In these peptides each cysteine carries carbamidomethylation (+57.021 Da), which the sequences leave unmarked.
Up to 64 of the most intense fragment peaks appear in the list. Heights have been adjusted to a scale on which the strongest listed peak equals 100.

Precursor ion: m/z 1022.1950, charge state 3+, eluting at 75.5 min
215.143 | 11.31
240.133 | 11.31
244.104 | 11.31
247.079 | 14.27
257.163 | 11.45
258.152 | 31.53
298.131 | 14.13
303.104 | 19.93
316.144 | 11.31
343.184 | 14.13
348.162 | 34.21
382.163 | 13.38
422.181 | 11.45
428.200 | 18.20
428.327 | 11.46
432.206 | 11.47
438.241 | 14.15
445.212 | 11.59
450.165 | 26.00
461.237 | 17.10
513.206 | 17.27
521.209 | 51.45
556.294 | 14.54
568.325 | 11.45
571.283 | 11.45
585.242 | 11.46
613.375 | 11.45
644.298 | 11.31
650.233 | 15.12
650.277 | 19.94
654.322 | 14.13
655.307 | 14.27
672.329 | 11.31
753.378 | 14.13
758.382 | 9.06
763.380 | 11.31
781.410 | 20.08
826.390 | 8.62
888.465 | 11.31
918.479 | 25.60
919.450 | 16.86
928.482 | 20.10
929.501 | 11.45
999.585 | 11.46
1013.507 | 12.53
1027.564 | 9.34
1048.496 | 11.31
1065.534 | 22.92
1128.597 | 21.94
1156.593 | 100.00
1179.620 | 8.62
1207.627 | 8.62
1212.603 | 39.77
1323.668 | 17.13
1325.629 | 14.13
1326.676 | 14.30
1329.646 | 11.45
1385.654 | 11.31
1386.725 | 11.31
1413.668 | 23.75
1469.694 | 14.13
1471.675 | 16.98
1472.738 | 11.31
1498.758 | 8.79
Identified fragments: y3 (438.241) | y6 (781.410) | y7 (918.479) | y8 (1065.534) | y9 (1212.603) | b8 (928.482) | b9 (1027.564) | b10 (1156.593) | b12 (1413.668) | y2-H2O (257.163) | y8-NH3 (1048.496) | a10 (1128.597) | internal FFH (432.206)
Top candidate: (pyro)-QLLFTADRVEPCIGGVIFFHETLYQK
Estimated probability: 0.90
Modifications: cyclisation to pyroglutamate on the N-terminus
Monoisotopic mass: 3063.5528 Da
Precursor error: +3.4 ppm
Observed mass: 3063.563 Da
Residues the ladder does not order: Q1-R8, P11-C12, I13-I17, E21-L23, Y24-K26

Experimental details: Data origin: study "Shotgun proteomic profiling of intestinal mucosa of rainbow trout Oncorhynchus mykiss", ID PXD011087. Organism: Oncorhynchus mykiss. Posterior intestinal mucosa scraped, pooled from 3 fish, lysed in urea/thiourea/CHAPS buffer, FASP digestion with trypsin/Lys-C, iRT peptides spiked; microflow C18 LC on TripleTOF 5600+, information-dependent acquisition (Top-40) for library, SWATH for quantification. Recorded for this sample: material: posterior intestinal mucosa; treatment: Yersinia ruckeri biotype 2 (A7959-11) bath exposure; time: 3 days post exposure; extract: FASP tryptic digest. Cleavage enzyme: trypsin. The peptides were measured on TripleTOF 5600.